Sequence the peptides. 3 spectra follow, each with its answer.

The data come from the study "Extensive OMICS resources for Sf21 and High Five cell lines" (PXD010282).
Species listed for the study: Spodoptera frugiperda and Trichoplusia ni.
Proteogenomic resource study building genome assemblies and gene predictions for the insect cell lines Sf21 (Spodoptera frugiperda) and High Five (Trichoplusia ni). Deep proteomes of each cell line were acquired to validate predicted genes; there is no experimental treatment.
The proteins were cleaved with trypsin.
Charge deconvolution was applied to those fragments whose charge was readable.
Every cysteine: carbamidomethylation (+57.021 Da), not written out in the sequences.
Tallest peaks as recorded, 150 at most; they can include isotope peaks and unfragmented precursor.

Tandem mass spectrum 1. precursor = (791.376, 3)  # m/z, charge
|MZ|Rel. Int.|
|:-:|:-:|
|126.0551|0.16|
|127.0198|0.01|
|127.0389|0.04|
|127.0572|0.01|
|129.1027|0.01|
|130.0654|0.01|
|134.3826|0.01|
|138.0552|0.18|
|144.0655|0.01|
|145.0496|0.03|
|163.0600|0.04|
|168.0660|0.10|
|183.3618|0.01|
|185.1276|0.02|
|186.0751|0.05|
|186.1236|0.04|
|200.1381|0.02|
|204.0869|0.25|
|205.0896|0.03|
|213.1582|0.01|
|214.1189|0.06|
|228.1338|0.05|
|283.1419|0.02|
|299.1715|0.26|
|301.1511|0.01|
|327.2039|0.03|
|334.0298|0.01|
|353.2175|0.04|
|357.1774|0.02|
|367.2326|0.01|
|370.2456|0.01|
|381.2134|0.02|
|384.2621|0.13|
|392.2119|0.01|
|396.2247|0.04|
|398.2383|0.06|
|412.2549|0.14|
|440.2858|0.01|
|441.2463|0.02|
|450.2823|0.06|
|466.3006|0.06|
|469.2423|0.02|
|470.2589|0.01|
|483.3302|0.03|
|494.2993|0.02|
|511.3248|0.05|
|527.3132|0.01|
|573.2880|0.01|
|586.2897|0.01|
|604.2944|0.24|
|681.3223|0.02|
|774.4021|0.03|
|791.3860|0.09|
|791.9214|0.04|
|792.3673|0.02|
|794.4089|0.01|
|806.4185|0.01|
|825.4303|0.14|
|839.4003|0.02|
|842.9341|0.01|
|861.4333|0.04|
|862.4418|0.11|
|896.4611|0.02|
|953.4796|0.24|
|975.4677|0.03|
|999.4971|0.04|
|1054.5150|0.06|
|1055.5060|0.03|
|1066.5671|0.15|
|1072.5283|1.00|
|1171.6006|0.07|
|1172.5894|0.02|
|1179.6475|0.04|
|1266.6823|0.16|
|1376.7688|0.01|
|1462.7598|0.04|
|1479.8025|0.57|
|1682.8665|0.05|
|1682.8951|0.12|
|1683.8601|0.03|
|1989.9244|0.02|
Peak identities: Y0 = 1479.8025; ox HexNAc = 204.0869; y(8) = 953.4796; ox HexNAc fragment = 138.0552; y(11) = 1266.6823; y(9) = 1066.5671; y(6) = 825.4303; ox HexNAc-2H2O = 168.0660; b(2) = 214.1189; y(3) = 450.2823; ox HexNAc-H2O = 186.0751; Y1 = 1682.8665; a(2) = 186.1236; y(10) = 1179.6475; b(4)-H2O = 396.2247; Y1 isotope = 1683.8601; ox HexNAc isotope = 205.0896; b(3)-H2O = 283.1419; y(7) = 896.4611; ox HexNAc fragment = 144.0655; b(3) = 301.1511; y(1)-H2O = 129.1027
Proposed peptide: N[+892.3172]VSILGAPYDFRK (strong, 90%)
Monoisotopic mass: 2371.1054 Da; Intensity explained: 40%; Cleavages seen: 7 of 12; Precursor neutral mass: 2371.106 Da

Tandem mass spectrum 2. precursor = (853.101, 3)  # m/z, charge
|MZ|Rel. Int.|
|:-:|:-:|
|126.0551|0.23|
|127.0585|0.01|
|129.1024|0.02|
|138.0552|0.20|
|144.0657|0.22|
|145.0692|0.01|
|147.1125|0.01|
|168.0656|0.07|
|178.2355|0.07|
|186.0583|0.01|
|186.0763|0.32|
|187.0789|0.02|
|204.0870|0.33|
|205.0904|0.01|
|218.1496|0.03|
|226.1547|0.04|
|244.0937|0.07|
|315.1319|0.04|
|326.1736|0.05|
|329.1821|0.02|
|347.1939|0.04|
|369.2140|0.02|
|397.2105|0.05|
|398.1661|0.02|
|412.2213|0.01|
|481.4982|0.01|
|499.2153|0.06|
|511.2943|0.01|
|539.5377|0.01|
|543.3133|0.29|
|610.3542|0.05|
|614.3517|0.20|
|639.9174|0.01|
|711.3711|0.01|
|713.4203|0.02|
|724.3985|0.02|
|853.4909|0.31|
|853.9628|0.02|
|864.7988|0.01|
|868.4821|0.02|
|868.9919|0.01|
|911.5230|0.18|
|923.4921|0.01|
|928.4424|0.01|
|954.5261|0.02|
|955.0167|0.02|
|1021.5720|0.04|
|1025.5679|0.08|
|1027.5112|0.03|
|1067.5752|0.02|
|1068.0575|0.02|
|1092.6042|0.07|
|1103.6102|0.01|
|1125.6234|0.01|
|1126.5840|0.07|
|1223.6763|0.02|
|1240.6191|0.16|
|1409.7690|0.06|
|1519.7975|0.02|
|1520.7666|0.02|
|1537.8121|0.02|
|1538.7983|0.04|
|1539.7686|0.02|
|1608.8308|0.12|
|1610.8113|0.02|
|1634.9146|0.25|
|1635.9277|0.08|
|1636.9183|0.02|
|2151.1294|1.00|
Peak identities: Y0 = 2151.1294; ox HexNAc = 204.0870; ox HexNAc-H2O = 186.0763; y(5) = 543.3133; y(16) = 1634.9146; ox HexNAc fragment = 144.0657; y(6) = 614.3517; ox HexNAc fragment = 138.0552; y(9) = 911.5230; b(12) = 1240.6191; b(16) = 1608.8308; y(16) isotope = 1635.9277; y(10) = 1025.5679; b(11) = 1126.5840; ox HexNAc-2H2O = 168.0656; b(2) = 244.0937; b(5)-H2O = 499.2153; y(14) = 1409.7690; int(PKGEVV) = 610.3542; int(PVE) = 326.1736; int(APVE) = 397.2105; b(3) = 315.1319; int(PK) = 226.1547; y(3) = 347.1939; b(10) = 1027.5112; y(2) = 218.1496; y(7) = 713.4203; ox HexNAc-H2O isotope = 187.0789; y(16) 2nd isotope = 1636.9183; b(4)-H2O = 398.1661; y(1)-H2O = 129.1024; y(17) 2+ = 868.4821; y(19) 2+ = 954.5261; b(15)-H2O = 1519.7975; y(3)-H2O = 329.1821; int(PTVA) = 369.2140; b(15)-NH3 = 1520.7666; y(1) = 147.1125; b(9) = 928.4424; ox HexNAc isotope = 205.0904; int(PKGE) = 412.2213; ox HexNAc fragment isotope = 145.0692
Proposed peptide: NEATTPKGEVVNPTVAPVEAK with O-linked sugar of composition HexNAc2 (+406.159 Da); the site is not settled (strong, 90%)
Precursor neutral mass: 2556.281 Da

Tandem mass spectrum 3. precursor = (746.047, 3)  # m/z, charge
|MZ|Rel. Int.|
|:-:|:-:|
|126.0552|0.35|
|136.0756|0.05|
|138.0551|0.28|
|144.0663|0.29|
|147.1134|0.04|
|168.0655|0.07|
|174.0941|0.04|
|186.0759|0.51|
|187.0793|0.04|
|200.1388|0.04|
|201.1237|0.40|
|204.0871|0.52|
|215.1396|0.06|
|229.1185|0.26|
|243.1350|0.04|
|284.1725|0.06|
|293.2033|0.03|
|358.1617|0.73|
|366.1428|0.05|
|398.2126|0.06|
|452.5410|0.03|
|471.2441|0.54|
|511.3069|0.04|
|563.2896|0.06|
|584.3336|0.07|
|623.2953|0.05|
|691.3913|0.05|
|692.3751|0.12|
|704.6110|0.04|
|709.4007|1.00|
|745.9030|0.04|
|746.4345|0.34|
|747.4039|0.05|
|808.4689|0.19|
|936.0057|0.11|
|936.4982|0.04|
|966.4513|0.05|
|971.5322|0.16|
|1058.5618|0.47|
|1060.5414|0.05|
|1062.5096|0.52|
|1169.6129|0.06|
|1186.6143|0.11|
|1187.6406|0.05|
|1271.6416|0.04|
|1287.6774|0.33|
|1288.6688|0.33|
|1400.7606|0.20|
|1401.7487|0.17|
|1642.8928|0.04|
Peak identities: y(6) = 709.4007; b(3) = 358.1617; b(4) = 471.2441; ox HexNAc = 204.0871; ox HexNAc-H2O = 186.0759; y(9) = 1058.5618; a(2) = 201.1237; y(11) = 1287.6774; ox HexNAc fragment = 144.0663; ox HexNAc fragment = 138.0551; b(2) = 229.1185; y(12) = 1400.7606; y(7) = 808.4689; y(8) = 971.5322; y(6)-NH3 = 692.3751; y(10) = 1186.6143; Y0 2+ = 936.0057; ox HexNAc-2H2O = 168.0655; b(5) = 584.3336; y(3) = 398.2126; int(IT) = 215.1396; y(10)-NH3 = 1169.6129; y(2) = 284.1725; y(6)-H2O = 691.3913; ox HexHexNAc = 366.1428; imm Y = 136.0756; y(4) = 511.3069; int(IE) = 243.1350; y(14) = 1642.8928; ox HexNAc-H2O isotope = 187.0793; y(1) = 147.1134
Proposed peptide: DIEIITQSYVPTINHK + O-linked sugar of composition HexNAc1Hex1 (+365.132 Da) (site open) (strong, 90%)
Precursor neutral mass: 2235.119 Da